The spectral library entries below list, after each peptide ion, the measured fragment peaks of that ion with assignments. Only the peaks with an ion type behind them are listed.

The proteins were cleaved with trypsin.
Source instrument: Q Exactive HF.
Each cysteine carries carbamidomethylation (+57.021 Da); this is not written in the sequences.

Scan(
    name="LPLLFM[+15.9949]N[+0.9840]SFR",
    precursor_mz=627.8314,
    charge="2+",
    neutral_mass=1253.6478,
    mz_array=[120.081, 175.118, 183.149, 199.180, 211.144, 227.175, 233.166, 235.109, 261.159, 296.233, 322.187, 324.227, 409.219, 409.318, 409.677, 437.310, 524.244, 539.288, 571.288, 607.281, 671.284, 754.350, 818.349, 867.434, 931.432, 980.518, 1044.515, 1077.570, 1141.566],
    intensity_array=[392, 152, 765, 118, 1000, 75, 24, 25, 34, 25, 35, 336, 290, 62, 43, 50, 104, 68, 223, 115, 124, 519, 525, 409, 447, 342, 260, 134, 72],
    ion=["imm. F", "y1", "a2", "LL-CO internal", "b2", "LL internal", "LF-CO internal", "SF internal", "LF internal", "a3", "y2", "b3", "y3", "a4", "y6^2", "b4", "y4", "y9-CH4SO^2", "y9^2", "y5-CH4SO", "y5", "y6-CH4SO", "y6", "y7-CH4SO", "y7", "y8-CH4SO", "y8", "y9-CH4SO", "y9"]
)
Probability: 0.99